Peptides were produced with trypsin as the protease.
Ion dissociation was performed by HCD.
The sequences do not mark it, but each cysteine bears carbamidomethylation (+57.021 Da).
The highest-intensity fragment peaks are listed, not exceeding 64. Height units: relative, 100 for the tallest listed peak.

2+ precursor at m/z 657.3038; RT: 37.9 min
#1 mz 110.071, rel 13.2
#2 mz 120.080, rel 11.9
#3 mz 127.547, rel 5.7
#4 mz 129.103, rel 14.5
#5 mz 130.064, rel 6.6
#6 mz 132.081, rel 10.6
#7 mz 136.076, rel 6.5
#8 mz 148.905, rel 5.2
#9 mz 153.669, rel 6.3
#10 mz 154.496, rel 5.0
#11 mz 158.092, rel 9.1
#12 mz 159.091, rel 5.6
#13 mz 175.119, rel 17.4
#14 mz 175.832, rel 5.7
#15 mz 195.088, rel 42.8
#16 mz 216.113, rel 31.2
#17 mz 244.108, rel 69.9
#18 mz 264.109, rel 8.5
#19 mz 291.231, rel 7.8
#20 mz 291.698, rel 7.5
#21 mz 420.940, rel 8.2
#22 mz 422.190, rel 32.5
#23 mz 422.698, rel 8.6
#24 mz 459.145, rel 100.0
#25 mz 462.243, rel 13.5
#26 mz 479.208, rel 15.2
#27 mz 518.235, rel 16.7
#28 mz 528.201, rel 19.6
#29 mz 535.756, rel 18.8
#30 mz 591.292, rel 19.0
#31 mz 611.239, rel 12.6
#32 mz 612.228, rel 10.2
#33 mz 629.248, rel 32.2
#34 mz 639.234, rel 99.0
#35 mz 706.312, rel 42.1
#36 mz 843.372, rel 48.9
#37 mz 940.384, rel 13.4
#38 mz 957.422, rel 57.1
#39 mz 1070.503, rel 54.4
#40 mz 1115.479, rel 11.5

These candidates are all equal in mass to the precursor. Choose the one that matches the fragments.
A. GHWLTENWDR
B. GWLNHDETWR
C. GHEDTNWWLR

B, peptide GWLNHDETWR. b and y ion matches: 2 for A, 11 for B and 2 for C.

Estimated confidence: 99%
Identified fragments:
- 110.071: imm(H)
- 158.092: y1-NH3
- 159.091: imm(W)
- 175.119: y1
- 216.113: a2
- 244.108: b2
- 422.190: y6++
- 462.243: y3
- 479.208: y7++
- 535.756: y8++
- 591.292: y4
- 706.312: y5
- 843.372: y6
- 940.384: y7-NH3
- 957.422: y7
- 1070.503: y8